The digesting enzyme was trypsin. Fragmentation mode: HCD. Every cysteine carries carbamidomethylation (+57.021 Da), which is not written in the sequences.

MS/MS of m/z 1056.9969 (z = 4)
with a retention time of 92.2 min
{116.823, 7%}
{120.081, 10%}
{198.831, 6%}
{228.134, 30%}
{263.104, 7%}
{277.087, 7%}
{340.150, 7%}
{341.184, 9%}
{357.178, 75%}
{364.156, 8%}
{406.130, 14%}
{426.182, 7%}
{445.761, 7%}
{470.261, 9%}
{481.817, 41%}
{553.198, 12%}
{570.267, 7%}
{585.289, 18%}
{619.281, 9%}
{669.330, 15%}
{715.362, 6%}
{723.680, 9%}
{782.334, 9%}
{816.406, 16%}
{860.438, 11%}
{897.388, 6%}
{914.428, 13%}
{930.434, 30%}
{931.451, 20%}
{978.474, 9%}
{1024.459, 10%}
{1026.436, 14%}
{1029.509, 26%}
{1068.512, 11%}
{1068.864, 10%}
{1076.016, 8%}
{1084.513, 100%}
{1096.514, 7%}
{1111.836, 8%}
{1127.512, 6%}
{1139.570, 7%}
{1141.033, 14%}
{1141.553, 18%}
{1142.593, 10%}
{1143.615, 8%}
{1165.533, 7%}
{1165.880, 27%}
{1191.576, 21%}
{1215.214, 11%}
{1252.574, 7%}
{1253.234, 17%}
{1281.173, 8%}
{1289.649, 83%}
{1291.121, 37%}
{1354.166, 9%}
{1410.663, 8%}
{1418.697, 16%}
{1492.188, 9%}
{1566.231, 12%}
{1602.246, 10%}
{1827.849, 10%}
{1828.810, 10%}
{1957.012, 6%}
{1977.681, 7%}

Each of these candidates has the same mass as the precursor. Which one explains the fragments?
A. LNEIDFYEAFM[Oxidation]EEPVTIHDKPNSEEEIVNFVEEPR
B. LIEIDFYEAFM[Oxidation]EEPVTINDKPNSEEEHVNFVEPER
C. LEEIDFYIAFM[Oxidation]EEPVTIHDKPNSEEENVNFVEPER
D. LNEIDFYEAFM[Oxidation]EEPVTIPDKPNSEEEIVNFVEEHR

LNEIDFYEAFM[Oxidation]EEPVTIPDKPNSEEEIVNFVEEHR, candidate D. Matched b and y ion counts: 12 for A, 4 for B, 3 for C and 21 for D.

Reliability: 0.99
Ion assignments: 120.081: imm(F); 228.134: b2; 263.104: internal DF; 277.087: internal M[Oxidation]E; 340.150: b3-17; 341.184: internal PDK; 357.178: b3; 406.130: internal M[Oxidation]EE; 470.261: b4; 553.198: internal FM[Oxidation]EE; 570.267: y4; 585.289: b5; 669.330: y5; 816.406: y6; 914.428: y15(2+); 930.434: y7; 978.474: y16(2+); 1024.459: b8; 1029.509: y8; 1076.016: y18-17(2+); 1084.513: y18(2+); 1142.593: y9; 1191.576: y20(2+); 1252.574: y31(3+); 1289.649: y22(2+); 1354.166: y23(2+); 1418.697: y24(2+); 1492.188: y25(2+); 1827.849: y15